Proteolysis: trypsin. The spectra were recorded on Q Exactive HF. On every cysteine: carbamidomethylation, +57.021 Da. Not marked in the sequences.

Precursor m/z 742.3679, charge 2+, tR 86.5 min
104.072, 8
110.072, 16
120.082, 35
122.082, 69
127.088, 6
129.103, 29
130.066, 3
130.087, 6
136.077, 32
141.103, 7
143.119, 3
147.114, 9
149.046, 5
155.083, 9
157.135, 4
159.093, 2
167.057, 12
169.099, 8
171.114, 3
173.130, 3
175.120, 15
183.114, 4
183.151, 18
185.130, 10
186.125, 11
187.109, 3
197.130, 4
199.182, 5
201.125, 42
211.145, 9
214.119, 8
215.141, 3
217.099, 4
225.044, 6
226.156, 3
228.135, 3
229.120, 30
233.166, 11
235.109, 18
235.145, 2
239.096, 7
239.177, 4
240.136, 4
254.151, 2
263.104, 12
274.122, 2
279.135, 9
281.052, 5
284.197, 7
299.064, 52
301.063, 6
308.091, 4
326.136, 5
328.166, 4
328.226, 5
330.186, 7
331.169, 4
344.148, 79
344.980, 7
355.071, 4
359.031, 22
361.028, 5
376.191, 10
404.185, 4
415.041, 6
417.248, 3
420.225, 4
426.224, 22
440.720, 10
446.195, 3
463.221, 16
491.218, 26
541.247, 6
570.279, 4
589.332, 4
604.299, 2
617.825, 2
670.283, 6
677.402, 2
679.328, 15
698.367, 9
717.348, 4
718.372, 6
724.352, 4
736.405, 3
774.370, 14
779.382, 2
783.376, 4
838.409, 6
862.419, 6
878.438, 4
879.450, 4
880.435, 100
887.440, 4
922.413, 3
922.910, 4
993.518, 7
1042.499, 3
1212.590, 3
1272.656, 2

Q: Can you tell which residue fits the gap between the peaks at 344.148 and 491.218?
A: Observed 147.070, residue mass 147.068, matched to phenylalanine (F).

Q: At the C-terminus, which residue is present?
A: R = arginine.

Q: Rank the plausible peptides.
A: DIDFIPIEDHNR
ID confidence: 0.99

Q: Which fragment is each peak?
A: Imm-H 110.072 | Imm-F 120.082 | y1 175.120 | a2 201.125 | b2 229.120 | b3-18 326.136 | b3 344.148 | IDF internal 376.191 | y3 426.224 | y7(2+) 440.720 | a4 463.221 | b4 491.218 | y4 541.247 | b5 604.299 | y6 783.376 | y7-18 862.419 | y7 880.435 | y8 993.518

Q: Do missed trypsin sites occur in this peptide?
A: No missed sites.

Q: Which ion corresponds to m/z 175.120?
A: m/z 175.120 is labelled y1, which refers to the last residue (R), charge 1+.